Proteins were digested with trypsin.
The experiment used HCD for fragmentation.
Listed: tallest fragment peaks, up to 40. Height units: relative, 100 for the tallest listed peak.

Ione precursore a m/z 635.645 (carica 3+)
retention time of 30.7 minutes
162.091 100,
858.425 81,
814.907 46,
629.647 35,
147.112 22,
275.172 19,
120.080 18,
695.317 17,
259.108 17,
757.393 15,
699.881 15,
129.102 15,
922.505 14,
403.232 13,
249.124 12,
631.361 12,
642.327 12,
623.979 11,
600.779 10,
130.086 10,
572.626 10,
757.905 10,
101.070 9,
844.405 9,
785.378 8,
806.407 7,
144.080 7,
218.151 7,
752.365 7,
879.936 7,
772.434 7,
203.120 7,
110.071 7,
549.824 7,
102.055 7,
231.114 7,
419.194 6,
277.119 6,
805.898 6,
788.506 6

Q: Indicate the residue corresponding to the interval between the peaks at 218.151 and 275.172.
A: The spacing of 57.021 matches glycine (G), whose residue mass is 57.021.

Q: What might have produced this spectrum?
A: [Acetyl]-FSDDHYRVAGAQIQGAK
Assignment confidence: 99%

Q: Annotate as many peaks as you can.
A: 147.112 is y1 | 218.151 is y2 | 275.172 is y3 | 403.232 is y4 | 772.434 is y8 | 549.824 is y11 2+ | 631.361 is y12 2+ | 699.881 is y13 2+ | 757.393 is y14 2+ | 814.907 is y15 2+ | 858.425 is y16 2+ | 572.626 is y16 3+ | 277.119 is b2 | 695.317 is b12 2+ | 844.405 is b15 2+ | 129.102 is y1-H2O | 130.086 is y1-NH3 | 805.898 is y15-H2O 2+ | 806.407 is y15-NH3 2+ | 259.108 is b2-H2O | 162.091 is a1 | 249.124 is a2 | 629.647 is p-H2O 3+ | 101.070 is immonium Q | 110.071 is immonium H | 120.080 is immonium F